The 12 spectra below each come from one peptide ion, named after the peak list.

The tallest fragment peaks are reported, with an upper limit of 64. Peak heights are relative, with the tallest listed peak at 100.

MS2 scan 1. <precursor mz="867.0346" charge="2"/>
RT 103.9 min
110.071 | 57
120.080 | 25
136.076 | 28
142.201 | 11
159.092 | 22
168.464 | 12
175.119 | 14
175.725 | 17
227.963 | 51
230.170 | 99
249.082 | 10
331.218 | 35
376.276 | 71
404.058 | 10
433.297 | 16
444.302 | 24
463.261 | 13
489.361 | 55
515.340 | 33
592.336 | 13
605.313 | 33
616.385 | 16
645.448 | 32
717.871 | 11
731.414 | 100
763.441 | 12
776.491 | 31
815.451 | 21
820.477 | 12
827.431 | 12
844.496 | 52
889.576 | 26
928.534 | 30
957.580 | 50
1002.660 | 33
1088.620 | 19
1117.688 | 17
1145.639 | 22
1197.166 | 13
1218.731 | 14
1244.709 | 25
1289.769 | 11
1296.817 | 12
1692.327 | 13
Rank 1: (+229.16)-TLATDILMGVLK(+229.16) (secure)
PTMs: a TMT 6/10/11-plex tag on the N-terminus and a TMT 6/10/11-plex tag on K12
Formula: C73[13C]8H143N15[15N]2O21S
Monoisotopic mass: 1732.0574 Da
Error: -1.6 ppm
Share of listed intensity explained: 62%
Bond coverage: 11 of 11
Identified fragments: 230.170 = intact tag, 331.218 = b(1)+, 376.276 = y(1)+, 444.302 = b(2)+, 489.361 = y(2)+, 515.340 = b(3)+, 616.385 = b(4)+, 645.448 = y(4)+, 731.414 = b(5)+, 776.491 = y(5)+, 844.496 = b(6)+, 889.576 = y(6)+, 957.580 = b(7)+, 1002.660 = y(7)+, 1088.620 = b(8)+, 1117.688 = y(8)+, 1145.639 = b(9)+, 1218.731 = y(9)+, 1244.709 = b(10)+, 1289.769 = y(10)+

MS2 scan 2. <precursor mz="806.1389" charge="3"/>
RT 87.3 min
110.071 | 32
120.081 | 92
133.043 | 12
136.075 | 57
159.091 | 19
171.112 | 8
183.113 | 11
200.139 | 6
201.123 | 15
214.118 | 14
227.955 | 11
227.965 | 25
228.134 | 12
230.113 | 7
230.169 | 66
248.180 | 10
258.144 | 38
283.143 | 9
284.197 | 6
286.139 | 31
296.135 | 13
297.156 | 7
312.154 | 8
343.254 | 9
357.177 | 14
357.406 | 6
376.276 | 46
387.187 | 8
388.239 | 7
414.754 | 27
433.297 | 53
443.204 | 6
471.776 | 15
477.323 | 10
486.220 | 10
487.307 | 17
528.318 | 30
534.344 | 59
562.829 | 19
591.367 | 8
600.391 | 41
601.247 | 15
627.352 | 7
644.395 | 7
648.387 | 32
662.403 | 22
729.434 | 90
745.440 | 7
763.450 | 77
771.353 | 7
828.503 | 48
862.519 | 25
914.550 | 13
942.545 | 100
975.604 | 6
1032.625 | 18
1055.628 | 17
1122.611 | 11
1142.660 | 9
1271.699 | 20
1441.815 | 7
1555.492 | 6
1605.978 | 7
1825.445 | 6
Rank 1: (+229.16)-GTVIEVNISELGLVTQTGK(+229.16) (secure)
PTMs: a TMT 6/10/11-plex tag on the N-terminus and a TMT 6/10/11-plex tag on K19
Formula: C101[13C]8H188N24[15N]2O34
Monoisotopic mass: 2415.3990 Da
Error: -1.7 ppm
Share of listed intensity explained: 58%
Bond coverage: 17 of 18
Identified fragments: 171.112 = internal LG, 183.113 = internal TV-H2O, 200.139 = internal NI-CO, 201.123 = internal TV, 214.118 = internal VN, 228.134 = internal NI, 230.113 = internal TQ, 230.169 = intact tag, 284.197 = internal LGL, 376.276 = y(1)+, 387.187 = internal SELG, 388.239 = b(2)+, 433.297 = y(2)+, 487.307 = b(3)+, 534.344 = y(3)+, 600.391 = b(4)+, 644.395 = y(4)-H2O+, 662.403 = y(4)+, 729.434 = b(5)+, 745.440 = y(5)-H2O+, 763.450 = y(5)+, 828.503 = b(6)+, 862.519 = y(6)+, 914.550 = a(7)+, 942.545 = b(7)+, 975.604 = y(7)+, 1032.625 = y(8)+, 1055.628 = b(8)+, 1142.660 = b(9)+, 1271.699 = b(10)+, 1441.815 = b(12)+

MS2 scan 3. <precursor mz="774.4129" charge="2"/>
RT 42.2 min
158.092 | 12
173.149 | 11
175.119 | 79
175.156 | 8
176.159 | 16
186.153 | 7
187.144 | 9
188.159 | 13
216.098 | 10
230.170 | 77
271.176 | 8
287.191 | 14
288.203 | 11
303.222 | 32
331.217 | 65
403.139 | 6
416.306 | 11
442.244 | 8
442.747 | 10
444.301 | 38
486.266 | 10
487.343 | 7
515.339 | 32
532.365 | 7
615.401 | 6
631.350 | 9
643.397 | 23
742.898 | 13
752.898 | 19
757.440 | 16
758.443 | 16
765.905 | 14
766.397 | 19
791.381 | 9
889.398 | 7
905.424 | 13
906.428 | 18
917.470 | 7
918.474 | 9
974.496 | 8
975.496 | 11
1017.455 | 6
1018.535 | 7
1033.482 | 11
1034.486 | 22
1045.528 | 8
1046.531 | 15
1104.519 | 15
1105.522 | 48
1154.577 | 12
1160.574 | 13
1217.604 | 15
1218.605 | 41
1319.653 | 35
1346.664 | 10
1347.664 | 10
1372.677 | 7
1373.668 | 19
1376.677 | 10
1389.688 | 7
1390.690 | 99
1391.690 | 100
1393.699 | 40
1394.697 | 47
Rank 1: (+229.16)-TLAQNC(+57.02)GANTIR (secure)
PTMs: a TMT 6/10/11-plex tag on the N-terminus and carbamidomethylation on C6
Formula: C60[13C]4H111N20[15N]O21S
Monoisotopic mass: 1546.8089 Da
Error: +1.5 ppm
Share of listed intensity explained: 40%
Bond coverage: 10 of 11
Identified fragments: 158.092 = y(1)-NH3+, 175.119 = y(1)+, 230.170 = intact tag, 271.176 = y(2)-NH3+, 288.203 = y(2)+, 303.222 = a(1)+, 331.217 = b(1)+, 403.139 = internal QNC(+57.02), 416.306 = a(2)+, 444.301 = b(2)+, 486.266 = y(4)-NH3+, 487.343 = a(3)+, 515.339 = b(3)+, 615.401 = a(4)+, 631.350 = y(6)+, 643.397 = b(4)+, 757.440 = b(5)+, 791.381 = y(7)+, 905.424 = y(8)+, 917.470 = b(6)+, 974.496 = b(7)+, 1033.482 = y(9)+, 1045.528 = b(8)+, 1104.519 = y(10)+, 1217.604 = y(11)+

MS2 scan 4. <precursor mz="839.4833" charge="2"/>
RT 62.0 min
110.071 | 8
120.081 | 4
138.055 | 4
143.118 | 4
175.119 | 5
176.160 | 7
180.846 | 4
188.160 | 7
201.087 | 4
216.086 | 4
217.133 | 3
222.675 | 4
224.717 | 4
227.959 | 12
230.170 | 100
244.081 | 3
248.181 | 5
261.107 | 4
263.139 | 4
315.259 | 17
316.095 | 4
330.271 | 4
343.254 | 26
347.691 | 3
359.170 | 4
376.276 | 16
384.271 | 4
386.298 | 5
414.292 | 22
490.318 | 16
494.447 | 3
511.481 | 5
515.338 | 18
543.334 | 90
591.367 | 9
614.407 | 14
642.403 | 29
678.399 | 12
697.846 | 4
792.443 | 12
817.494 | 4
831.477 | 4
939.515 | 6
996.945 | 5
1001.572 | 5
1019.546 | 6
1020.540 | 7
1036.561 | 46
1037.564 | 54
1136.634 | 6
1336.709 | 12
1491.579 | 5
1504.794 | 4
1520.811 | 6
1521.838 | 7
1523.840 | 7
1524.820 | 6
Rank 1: (+229.16)-IAEVPFNSTNK(+229.16) (secure)
PTMs: a TMT 6/10/11-plex tag on the N-terminus and a TMT 6/10/11-plex tag on K11
Formula: C70[13C]8H126N16[15N]2O22
Monoisotopic mass: 1676.9503 Da
Error: +1.0 ppm
Share of listed intensity explained: 73%
Bond coverage: 10 of 10
Identified fragments: 120.081 = imm(F), 201.087 = internal AE, 230.170 = intact tag, 315.259 = a(1)+, 343.254 = b(1)+, 359.170 = internal PFN, 376.276 = y(1)+, 386.298 = a(2)+, 414.292 = b(2)+, 490.318 = y(2)+, 515.338 = a(3)+, 543.334 = b(3)+, 591.367 = y(3)+, 614.407 = a(4)+, 642.403 = b(4)+, 678.399 = y(4)+, 792.443 = y(5)+, 939.515 = y(6)+, 1036.561 = y(7)+, 1037.564 = y(7)+ M+1

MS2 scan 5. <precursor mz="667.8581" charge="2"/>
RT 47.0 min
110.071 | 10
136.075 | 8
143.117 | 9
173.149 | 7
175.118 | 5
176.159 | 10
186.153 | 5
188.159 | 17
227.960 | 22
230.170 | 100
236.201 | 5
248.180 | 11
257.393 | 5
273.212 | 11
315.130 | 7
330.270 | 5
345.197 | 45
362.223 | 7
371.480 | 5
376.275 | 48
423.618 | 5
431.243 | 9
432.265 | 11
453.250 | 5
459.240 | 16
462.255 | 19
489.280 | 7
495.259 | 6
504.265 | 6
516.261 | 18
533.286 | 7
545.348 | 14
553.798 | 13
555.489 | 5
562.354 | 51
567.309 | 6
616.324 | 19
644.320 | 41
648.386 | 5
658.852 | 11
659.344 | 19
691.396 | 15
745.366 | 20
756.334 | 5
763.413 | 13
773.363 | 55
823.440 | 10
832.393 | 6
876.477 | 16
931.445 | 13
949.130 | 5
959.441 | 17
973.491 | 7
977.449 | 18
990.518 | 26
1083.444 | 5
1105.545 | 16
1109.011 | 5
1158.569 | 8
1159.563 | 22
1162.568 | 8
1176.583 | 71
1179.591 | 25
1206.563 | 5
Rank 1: (+229.16)-DNGQEWK(+229.16) (secure)
PTMs: a TMT 6/10/11-plex tag on the N-terminus and a TMT 6/10/11-plex tag on K7
Formula: C53[13C]8H93N13[15N]2O18
Monoisotopic mass: 1333.7032 Da
Error: -1.2 ppm
Share of listed intensity explained: 55%
Bond coverage: 6 of 6
Identified fragments: 230.170 = intact tag, 315.130 = internal GQE, 345.197 = b(1)+, 376.275 = y(1)+, 431.243 = a(2)+, 459.240 = b(2)+, 516.261 = b(3)+, 562.354 = y(2)+, 616.324 = a(4)+, 644.320 = b(4)+, 658.852 = p-H2O++, 659.344 = p-NH3++, 691.396 = y(3)+, 745.366 = a(5)+, 756.334 = b(5)-NH3+, 773.363 = b(5)+, 876.477 = y(5)+, 931.445 = a(6)+, 959.441 = b(6)+, 973.491 = y(6)-NH3+, 990.518 = y(6)+

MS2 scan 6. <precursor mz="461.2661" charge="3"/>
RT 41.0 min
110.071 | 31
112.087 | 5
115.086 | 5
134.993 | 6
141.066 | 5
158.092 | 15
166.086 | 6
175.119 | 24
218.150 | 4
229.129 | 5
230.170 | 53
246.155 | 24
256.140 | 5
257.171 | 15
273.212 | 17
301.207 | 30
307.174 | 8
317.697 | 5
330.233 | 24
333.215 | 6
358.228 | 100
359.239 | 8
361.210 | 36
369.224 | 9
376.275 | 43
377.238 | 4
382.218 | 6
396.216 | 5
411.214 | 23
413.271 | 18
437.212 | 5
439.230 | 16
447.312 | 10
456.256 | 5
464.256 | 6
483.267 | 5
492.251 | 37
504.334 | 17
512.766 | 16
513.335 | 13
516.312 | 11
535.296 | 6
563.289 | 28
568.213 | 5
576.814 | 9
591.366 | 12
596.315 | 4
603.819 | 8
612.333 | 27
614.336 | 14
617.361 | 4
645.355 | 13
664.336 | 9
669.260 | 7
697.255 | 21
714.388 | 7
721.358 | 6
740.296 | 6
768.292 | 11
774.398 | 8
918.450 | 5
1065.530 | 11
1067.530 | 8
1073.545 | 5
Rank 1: (+229.16)-FREESGAK(+229.16) (probable)
PTMs: a TMT 6/10/11-plex tag on the N-terminus and a TMT 6/10/11-plex tag on K8
Formula: C55[13C]8H102N14[15N]2O18
Monoisotopic mass: 1380.7767 Da
Error: -0.2 ppm
Share of listed intensity explained: 20%
Bond coverage: 5 of 7
Identified fragments: 112.087 = imm(R-NH3), 230.170 = intact tag, 376.275 = y(1)+, 377.238 = b(1)+, 396.216 = b(4)++, 447.312 = y(2)+, 504.334 = y(3)+, 516.312 = b(2)-NH3+, 591.366 = y(4)+, 645.355 = b(3)-NH3+, 774.398 = b(4)-NH3+, 918.450 = b(6)-NH3+

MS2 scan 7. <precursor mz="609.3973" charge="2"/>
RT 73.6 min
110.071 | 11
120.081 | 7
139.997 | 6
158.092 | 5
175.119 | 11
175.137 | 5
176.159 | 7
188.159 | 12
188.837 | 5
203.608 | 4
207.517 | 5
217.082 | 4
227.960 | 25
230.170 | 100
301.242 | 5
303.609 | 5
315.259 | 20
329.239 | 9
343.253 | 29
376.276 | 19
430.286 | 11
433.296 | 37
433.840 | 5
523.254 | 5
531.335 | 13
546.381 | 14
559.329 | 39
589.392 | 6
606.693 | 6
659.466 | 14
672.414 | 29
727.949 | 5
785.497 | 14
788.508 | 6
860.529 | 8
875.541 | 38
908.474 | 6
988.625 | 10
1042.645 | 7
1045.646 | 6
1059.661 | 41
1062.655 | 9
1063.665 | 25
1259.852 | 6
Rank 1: (+229.16)-ISELLGK(+229.16) (secure)
PTMs: a TMT 6/10/11-plex tag on the N-terminus and a TMT 6/10/11-plex tag on K7
Formula: C50[13C]8H102N10[15N]2O15
Monoisotopic mass: 1216.7797 Da
Error: +0.3 ppm
Share of listed intensity explained: 59%
Bond coverage: 6 of 6
Identified fragments: 217.082 = internal SE, 230.170 = intact tag, 315.259 = a(1)+, 343.253 = b(1)+, 376.276 = y(1)+, 430.286 = b(2)+, 433.296 = y(2)+, 531.335 = a(3)+, 546.381 = y(3)+, 559.329 = b(3)+, 659.466 = y(4)+, 672.414 = b(4)+, 785.497 = b(5)+, 788.508 = y(5)+, 875.541 = y(6)+

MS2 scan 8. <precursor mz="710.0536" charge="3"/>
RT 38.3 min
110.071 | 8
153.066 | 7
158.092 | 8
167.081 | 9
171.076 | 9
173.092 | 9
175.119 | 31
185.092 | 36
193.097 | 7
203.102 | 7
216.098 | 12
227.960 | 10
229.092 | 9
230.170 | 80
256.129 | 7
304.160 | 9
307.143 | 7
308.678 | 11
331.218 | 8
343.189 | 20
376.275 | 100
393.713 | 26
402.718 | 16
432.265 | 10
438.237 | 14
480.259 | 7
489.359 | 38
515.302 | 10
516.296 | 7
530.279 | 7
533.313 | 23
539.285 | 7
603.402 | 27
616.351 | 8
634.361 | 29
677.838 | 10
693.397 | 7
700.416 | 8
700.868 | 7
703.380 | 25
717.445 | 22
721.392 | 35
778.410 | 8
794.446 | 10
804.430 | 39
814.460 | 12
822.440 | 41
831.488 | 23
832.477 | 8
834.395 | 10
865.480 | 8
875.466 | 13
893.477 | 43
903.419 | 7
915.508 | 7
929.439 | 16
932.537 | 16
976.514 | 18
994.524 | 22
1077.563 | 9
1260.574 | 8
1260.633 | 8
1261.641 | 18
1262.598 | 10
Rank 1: (+229.16)-TTTTSTATTTTNNNIK(+229.16) (secure)
PTMs: a TMT 6/10/11-plex tag on the N-terminus and a TMT 6/10/11-plex tag on K16
Formula: C82[13C]8H156N22[15N]2O34
Monoisotopic mass: 2127.1425 Da
Error: -1.7 ppm
Share of listed intensity explained: 69%
Bond coverage: 14 of 15
Identified fragments: 173.092 = internal TA, 185.092 = internal TT-H2O, 203.102 = internal TT, 216.098 = internal TN, 229.092 = internal NN, 230.170 = intact tag, 331.218 = b(1)+, 376.275 = y(1)+, 432.265 = b(2)+, 489.359 = y(2)+, 515.302 = b(3)-H2O+, 533.313 = b(3)+, 603.402 = y(3)+, 616.351 = b(4)-H2O+, 634.361 = b(4)+, 693.397 = a(5)+, 700.416 = y(4)-NH3+, 703.380 = b(5)-H2O+, 717.445 = y(4)+, 721.392 = b(5)+, 794.446 = a(6)+, 804.430 = b(6)-H2O+, 814.460 = y(5)-NH3+, 822.440 = b(6)+, 831.488 = y(5)+, 865.480 = a(7)+, 875.466 = b(7)-H2O+, 893.477 = b(7)+, 915.508 = y(6)-NH3+, 932.537 = y(6)+, 976.514 = b(8)-H2O+, 994.524 = b(8)+, 1077.563 = b(9)-H2O+

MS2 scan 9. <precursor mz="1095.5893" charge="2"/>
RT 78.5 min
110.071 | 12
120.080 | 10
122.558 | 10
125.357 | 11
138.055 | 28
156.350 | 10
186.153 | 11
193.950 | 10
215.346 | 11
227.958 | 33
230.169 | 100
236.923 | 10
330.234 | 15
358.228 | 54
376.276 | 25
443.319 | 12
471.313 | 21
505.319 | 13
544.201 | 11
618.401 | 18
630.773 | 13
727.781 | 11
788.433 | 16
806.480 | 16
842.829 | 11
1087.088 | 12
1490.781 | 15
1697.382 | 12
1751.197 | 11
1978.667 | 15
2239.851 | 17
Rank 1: (+229.16)-QITESFSSFQTSLEK(+229.16) (secure)
PTMs: a TMT 6/10/11-plex tag on the N-terminus and a TMT 6/10/11-plex tag on K15
Formula: C92[13C]8H158N20[15N]2O32
Monoisotopic mass: 2189.1622 Da
Error: +0.9 ppm
Share of listed intensity explained: 52%
Bond coverage: 7 of 14
Identified fragments: 120.080 = imm(F), 230.169 = intact tag, 330.234 = a(1)+, 358.228 = b(1)+, 376.276 = y(1)+, 443.319 = a(2)+, 471.313 = b(2)+, 505.319 = y(2)+, 618.401 = y(3)+, 788.433 = b(5)+, 806.480 = y(5)+

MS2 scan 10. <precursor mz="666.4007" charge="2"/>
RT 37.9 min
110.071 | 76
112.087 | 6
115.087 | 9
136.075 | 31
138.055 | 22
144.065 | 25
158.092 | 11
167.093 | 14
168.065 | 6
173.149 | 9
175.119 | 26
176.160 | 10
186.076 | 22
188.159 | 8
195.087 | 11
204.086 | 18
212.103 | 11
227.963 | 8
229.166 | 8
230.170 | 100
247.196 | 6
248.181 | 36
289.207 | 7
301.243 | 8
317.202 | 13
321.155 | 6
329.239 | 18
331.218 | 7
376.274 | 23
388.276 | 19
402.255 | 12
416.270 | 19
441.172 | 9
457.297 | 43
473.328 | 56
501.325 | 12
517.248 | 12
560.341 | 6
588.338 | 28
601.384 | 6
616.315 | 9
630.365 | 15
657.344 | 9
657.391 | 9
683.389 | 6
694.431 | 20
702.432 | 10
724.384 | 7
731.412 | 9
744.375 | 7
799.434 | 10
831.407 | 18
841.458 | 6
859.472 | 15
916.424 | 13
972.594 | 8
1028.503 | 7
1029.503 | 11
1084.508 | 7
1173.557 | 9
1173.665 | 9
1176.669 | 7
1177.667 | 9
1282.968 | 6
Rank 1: (+229.16)-TAVETQPK(+229.16) (secure)
PTMs: a TMT 6/10/11-plex tag on the N-terminus and a TMT 6/10/11-plex tag on K8
Formula: C53[13C]8H104N12[15N]2O18
Monoisotopic mass: 1330.7862 Da
Error: +0.5 ppm
Share of listed intensity explained: 28%
Bond coverage: 7 of 7
Identified fragments: 230.170 = intact tag, 331.218 = b(1)+, 376.274 = y(1)+, 402.255 = b(2)+, 473.328 = y(2)+, 501.325 = b(3)+, 601.384 = y(3)+, 630.365 = b(4)+, 657.391 = p-H2O++, 702.432 = y(4)+, 731.412 = b(5)+, 841.458 = b(6)-H2O+, 859.472 = b(6)+

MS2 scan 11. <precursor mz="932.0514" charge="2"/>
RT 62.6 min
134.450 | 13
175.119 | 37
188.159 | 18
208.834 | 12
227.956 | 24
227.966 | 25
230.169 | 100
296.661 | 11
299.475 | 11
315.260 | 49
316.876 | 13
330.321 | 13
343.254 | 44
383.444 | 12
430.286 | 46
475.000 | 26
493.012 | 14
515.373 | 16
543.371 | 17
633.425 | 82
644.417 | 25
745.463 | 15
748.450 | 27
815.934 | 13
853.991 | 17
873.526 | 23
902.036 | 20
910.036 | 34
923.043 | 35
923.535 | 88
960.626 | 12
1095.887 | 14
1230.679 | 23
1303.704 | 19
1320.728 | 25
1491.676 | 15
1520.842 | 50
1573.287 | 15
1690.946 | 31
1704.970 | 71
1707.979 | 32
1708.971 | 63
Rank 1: (+229.16)-ISLTTQLEDTK(+229.16)R (secure)
PTMs: a TMT 6/10/11-plex tag on the N-terminus and a TMT 6/10/11-plex tag on K11
Formula: C75[13C]8H145N19[15N]2O26
Monoisotopic mass: 1862.0879 Da
Error: +0.2 ppm
Share of listed intensity explained: 58%
Bond coverage: 9 of 11
Identified fragments: 175.119 = y(1)+, 230.169 = intact tag, 315.260 = a(1)+, 343.254 = b(1)+, 430.286 = b(2)+, 515.373 = a(3)+, 543.371 = b(3)+, 633.425 = y(3)+, 644.417 = b(4)+, 745.463 = b(5)+, 748.450 = y(4)+, 873.526 = b(6)+, 923.043 = p-H2O++, 923.535 = p-NH3++, 1230.679 = b(9)+, 1303.704 = y(9)-NH3+, 1320.728 = y(9)+, 1520.842 = y(11)+

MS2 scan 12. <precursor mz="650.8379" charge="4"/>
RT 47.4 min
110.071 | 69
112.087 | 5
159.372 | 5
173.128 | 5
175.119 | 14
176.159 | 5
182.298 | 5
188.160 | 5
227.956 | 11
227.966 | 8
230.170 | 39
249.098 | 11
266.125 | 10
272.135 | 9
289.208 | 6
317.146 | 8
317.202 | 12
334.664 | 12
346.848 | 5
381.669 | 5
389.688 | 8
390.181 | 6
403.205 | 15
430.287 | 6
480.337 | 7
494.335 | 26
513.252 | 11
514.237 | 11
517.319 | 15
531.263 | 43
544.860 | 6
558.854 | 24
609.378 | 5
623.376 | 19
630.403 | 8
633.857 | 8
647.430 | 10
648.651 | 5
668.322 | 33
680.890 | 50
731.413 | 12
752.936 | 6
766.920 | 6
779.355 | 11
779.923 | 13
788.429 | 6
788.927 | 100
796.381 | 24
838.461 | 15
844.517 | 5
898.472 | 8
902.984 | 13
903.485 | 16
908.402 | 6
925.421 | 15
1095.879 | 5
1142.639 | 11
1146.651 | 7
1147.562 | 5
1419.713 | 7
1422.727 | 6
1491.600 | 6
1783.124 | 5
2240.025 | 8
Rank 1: (+229.16)-SISLK(+229.16)EEDTDVEQHQNNR (secure)
PTMs: a TMT 6/10/11-plex tag on the N-terminus and a TMT 6/10/11-plex tag on K5
Formula: C102[13C]8H180N30[15N]2O40
Monoisotopic mass: 2599.3244 Da
Error: -0.7 ppm
Share of listed intensity explained: 76%
Bond coverage: 16 of 17
Identified fragments: 110.071 = imm(H), 112.087 = imm(R-NH3), 175.119 = y(1)+, 230.170 = intact tag, 266.125 = internal QH, 272.135 = y(2)-NH3+, 289.208 = a(1)+, 317.202 = b(1)+, 334.664 = y(5)++, 390.181 = y(6)-NH3++, 403.205 = y(3)+, 430.287 = b(2)+, 494.335 = b(5)++, 513.252 = y(4)-H2O+, 514.237 = y(4)-NH3+, 517.319 = b(3)+, 531.263 = y(4)+, 558.854 = b(6)++, 623.376 = b(7)++, 630.403 = b(4)+, 668.322 = y(5)+, 680.890 = b(8)++, 731.413 = b(9)++, 779.355 = y(6)-NH3+, 779.923 = b(10)-H2O++, 788.927 = b(10)++, 796.381 = y(6)+, 838.461 = b(11)++, 902.984 = b(12)++, 903.485 = b(12)++ M+1, 908.402 = y(7)-NH3+, 925.421 = y(7)+

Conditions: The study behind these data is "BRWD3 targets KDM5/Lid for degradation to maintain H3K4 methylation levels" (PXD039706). organism=Drosophila melanogaster. 18-24 h embryos lysed in NP40 buffer; anti-HA magnetic bead IP; methanol/chloroform precipitation, trypsin digestion, TMT10plex labelling, pooled; MudPIT (C18/SCX) nanoLC-MS/MS with data-dependent HCD on Orbitrap. Sample conditions: material: embryos; time: 18-24 h after egg laying; extract: anti-HA immunoprecipitation; mixed conditions: BRWD3-HA IP and Oregon-R control IP, 3 replicates each. Protease: trypsin. Mass spectrometer Orbitrap Fusion, fragmentation HCD.